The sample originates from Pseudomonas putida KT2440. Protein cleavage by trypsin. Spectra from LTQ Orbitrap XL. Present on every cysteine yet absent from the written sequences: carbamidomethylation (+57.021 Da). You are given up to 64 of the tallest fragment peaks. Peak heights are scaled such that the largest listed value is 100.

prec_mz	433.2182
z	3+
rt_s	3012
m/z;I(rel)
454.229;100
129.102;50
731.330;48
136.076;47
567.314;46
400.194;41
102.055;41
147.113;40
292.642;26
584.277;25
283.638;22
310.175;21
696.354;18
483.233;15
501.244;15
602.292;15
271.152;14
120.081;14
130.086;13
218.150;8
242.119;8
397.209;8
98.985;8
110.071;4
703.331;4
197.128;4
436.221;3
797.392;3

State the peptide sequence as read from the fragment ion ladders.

Precursor (3+) at m/z 433.2182: neutral mass 1296.633 Da.

Reading from the C-terminal end, the y series starts at water plus a proton (19.018):
y1 147.113: +128.095 = K
y2 310.175: +163.062 = Y
y3 397.209: +87.034 = S
y4 454.229: +57.020 = G
y5 567.314: +113.085 = L/I
y6 696.354: +129.040 = E
y7 797.392: +101.038 = T
Subtract the last y ion from the whole peptide (MH+): 500.25 = unidentified residues

b ladder, starting at 1.007 for a proton, read from the N-terminus:
b2 271.152: +270.145 = possibly N + R
b3 400.194: +129.042 = E
b4 501.244: +101.050 = T
b5 602.292: +101.048 = T
b6 731.330: +129.038 = E

That gives [gap 270.145]ETTELGSYK; these steps do not settle the rest. L is written for L/I.

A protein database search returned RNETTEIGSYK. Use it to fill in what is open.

RN accounts for the 270.145 gap (calc. 270.144).
The whole peptide comes to 1296.631 Da, against 1296.633 measured.

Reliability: 0.99
Annotated peaks:
mz,ion
102.055,E immonium
129.102,y1-H2O
130.086,y1-NH3
136.076,Y immonium
147.113,y1
242.119,b4-H2O++
271.152,b2
292.642,b5-H2O++
310.175,y2
397.209,y3
400.194,b3
436.221,y4-H2O
454.229,y4
483.233,b4-H2O
501.244,b4
567.314,y5
584.277,b5-H2O
602.292,b5
696.354,y6
703.331,a6
731.330,b6
797.392,y7